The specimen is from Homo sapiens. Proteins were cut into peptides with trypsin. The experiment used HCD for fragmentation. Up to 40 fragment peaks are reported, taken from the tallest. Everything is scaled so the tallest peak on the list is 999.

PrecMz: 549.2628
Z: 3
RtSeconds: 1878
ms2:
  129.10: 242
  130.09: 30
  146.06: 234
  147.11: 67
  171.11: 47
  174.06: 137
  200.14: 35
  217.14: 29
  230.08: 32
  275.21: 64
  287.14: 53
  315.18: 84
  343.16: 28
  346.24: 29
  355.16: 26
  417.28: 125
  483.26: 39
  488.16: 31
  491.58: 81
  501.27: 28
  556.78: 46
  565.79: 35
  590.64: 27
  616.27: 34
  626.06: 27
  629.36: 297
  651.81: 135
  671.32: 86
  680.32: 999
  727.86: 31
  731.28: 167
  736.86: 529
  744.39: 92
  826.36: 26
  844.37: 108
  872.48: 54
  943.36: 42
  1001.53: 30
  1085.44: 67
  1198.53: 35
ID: [Acetyl]-MLGGDEEKDPDAAKK (confidence 0.99)
Elemental formula: C68H112N18O27S
Calculated monoisotopic mass: 1644.7665 Da
Precursor error: +0.0 ppm
Intensity explained: 86%
From protein: Complexin-1 (CPLX1, O14810)
Residues: 19-33
Organism: Homo sapiens
Neutral mass: 1644.767 Da
Stretches of unproven order: G4-D5, P10-D11
Ions assigned: y1 = 147.11, y2 = 275.21, y3 = 346.24, y4 = 417.28, y6 = 629.36, y6++ = 315.18, y7 = 744.39, y8 = 872.48, y9 = 1001.53, y9++ = 501.27, y10++ = 565.79, y12++ = 651.81, y13++ = 680.32, y14++ = 736.86, y14+++ = 491.58, b1 = 174.06, b2 = 287.14, y1-H2O = 129.10, y1-NH3 = 130.09, y10-H2O++ = 556.78, y13-H2O++ = 671.32, y14-H2O++ = 727.86, a1 = 146.06, LG internal = 171.11, AK internal = 200.14, GGD internal = 230.08, LGGD internal = 343.16, PDAA internal = 355.16, PDAAK internal = 483.26